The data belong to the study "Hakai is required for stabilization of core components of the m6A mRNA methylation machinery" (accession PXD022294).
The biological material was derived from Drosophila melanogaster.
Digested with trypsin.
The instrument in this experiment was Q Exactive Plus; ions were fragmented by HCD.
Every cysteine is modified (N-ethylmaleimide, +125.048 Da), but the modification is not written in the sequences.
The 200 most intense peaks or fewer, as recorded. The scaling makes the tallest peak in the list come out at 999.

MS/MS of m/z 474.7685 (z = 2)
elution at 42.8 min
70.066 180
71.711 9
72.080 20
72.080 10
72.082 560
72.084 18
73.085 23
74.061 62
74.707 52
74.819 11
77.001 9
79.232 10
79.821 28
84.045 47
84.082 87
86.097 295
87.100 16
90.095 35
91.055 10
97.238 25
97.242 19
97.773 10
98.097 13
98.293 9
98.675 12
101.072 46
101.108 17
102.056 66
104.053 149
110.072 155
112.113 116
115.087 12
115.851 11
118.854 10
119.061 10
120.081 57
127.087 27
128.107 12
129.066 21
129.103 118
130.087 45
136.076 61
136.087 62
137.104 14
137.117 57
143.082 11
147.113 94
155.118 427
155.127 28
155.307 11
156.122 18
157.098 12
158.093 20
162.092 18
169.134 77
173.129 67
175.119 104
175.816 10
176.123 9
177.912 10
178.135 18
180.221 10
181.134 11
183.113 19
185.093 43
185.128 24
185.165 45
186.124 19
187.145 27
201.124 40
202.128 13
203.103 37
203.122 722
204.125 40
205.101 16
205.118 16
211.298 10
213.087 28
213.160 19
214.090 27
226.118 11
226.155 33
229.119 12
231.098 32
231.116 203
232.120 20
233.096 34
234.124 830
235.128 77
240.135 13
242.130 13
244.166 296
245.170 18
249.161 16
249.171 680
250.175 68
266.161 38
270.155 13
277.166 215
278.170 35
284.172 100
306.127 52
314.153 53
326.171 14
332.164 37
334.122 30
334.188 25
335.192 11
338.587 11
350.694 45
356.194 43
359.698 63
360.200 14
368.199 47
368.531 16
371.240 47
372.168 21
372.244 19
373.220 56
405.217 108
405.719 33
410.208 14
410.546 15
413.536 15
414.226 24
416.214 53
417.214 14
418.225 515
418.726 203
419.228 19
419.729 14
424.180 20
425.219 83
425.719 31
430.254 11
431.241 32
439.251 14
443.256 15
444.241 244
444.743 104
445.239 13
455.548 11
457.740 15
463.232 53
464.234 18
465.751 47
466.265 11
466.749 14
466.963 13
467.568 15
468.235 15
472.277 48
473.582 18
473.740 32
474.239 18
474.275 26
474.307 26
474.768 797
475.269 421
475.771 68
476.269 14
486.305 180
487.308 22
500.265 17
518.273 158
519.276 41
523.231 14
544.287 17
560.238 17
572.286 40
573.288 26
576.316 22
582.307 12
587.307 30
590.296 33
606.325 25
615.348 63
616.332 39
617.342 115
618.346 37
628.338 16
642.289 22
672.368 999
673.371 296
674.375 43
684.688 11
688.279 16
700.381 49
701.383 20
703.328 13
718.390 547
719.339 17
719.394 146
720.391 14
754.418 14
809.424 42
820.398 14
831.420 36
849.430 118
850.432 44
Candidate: [Delta:H(2)C(2)]-IHGELPTR
Confidence: 0.80
Close rivals: something unlisted, probability 0.20
Observed mass: 947.522 Da
Ion assignments: 70.066 = P immonium, 74.061 = T immonium, 84.045 = E-H2O immonium, 86.097 = L/I immonium, 87.100 = L/I immonium isotope, 102.056 = E immonium, 110.072 = H immonium, 112.113 = a1, 158.093 = y1-NH3, 175.119 = y1, 176.123 = y1 isotope, 249.171 = a2, 250.175 = a2 isotope, 277.166 = b2, 278.170 = b2 isotope, 334.188 = b3, 335.192 = b3 isotope, 356.194 = y3-NH3, 373.220 = y3, 405.217 = y7 2+, 405.719 = y7 2+ isotope, 463.232 = b4, 464.234 = b4 isotope, 474.768 = prec 2+, 475.269 = prec 2+ isotope, 475.771 = prec 2+ 2nd isotope, 476.269 = prec 2+ 3rd isotope, 486.305 = y4, 487.308 = y4 isotope, 576.316 = b5, 615.348 = y5, 672.368 = y6, 673.371 = y6 isotope, 674.375 = y6 2nd isotope, 809.424 = y7